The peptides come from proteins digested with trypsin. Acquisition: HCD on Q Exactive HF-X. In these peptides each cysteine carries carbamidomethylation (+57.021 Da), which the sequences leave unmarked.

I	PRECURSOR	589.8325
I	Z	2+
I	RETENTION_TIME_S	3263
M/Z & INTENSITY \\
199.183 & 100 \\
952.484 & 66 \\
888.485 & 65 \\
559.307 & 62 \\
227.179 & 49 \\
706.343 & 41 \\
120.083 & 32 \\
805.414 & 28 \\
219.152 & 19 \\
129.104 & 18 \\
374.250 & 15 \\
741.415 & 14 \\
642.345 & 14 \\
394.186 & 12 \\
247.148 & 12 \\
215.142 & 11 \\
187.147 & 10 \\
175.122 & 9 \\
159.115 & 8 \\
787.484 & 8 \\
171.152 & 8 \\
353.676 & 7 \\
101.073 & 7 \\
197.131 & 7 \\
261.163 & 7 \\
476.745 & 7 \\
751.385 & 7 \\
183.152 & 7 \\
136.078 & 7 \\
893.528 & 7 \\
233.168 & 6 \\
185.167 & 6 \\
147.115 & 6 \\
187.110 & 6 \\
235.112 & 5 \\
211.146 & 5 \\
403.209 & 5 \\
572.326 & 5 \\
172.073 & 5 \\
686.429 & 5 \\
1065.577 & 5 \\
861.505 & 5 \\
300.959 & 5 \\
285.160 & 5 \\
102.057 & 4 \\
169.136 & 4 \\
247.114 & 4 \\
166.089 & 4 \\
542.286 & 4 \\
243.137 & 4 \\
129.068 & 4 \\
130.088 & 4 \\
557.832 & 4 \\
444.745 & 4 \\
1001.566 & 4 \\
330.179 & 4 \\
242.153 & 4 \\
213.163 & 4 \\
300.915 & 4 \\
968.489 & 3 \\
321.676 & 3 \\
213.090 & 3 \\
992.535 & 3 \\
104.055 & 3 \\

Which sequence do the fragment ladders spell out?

Since the precursor at m/z 589.8325 has charge 2+, its neutral mass is 1177.650 Da.

In the y series, reading runs from the C-terminus and begins at water plus a proton (19.018):
y1 175.122: +156.104 = R
y 559.307: +384.185 = an open gap
y 706.343: +147.036 = M(+15.99)
y 805.414: +99.071 = V
y 952.484: +147.070 = F
y 1065.577: +113.093 = L/I
Between the last y ion and the whole peptide (MH+): 113.08 = L/I

b ladder as read from the N-terminus, with a proton (1.007) as the base:
b2 227.179: +226.172 = maybe L/I + L/I
b3 374.250: +147.071 = F

From these steps alone: LLFVM[Oxidation]<384.185>R. L = Leu or Ile.

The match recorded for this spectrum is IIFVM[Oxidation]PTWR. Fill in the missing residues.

The gap of 384.185 is PTW, calculated 384.180.
Calculated mass 1177.632 Da; observed 1177.650 Da.

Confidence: 99%
Fragment annotation:
* 175.122 = y1
* 559.307 = y4
* 706.343 = y5
* 353.676 = y5²⁺
* 805.414 = y6
* 403.209 = y6²⁺
* 952.484 = y7
* 476.745 = y7²⁺
* 1065.577 = y8
* 227.179 = b2
* 374.250 = b3
* 542.286 = y4-NH3
* 642.345 = y5-CH4SO
* 321.676 = y5-CH4SO²⁺
* 741.415 = y6-CH4SO
* 888.485 = y7-CH4SO
* 444.745 = y7-CH4SO²⁺
* 1001.566 = y8-CH4SO
* 199.183 = a2
* 557.832 = prec-CH4SO²⁺
* 219.152 = internal-FV-CO
* 233.168 = internal-IF-CO
* 247.114 = internal-VM[Oxidation]
* 247.148 = internal-FV
* 261.163 = internal-IF
* 394.186 = internal-FVM[Oxidation]
* 104.055 = imm M
* 120.083 = imm F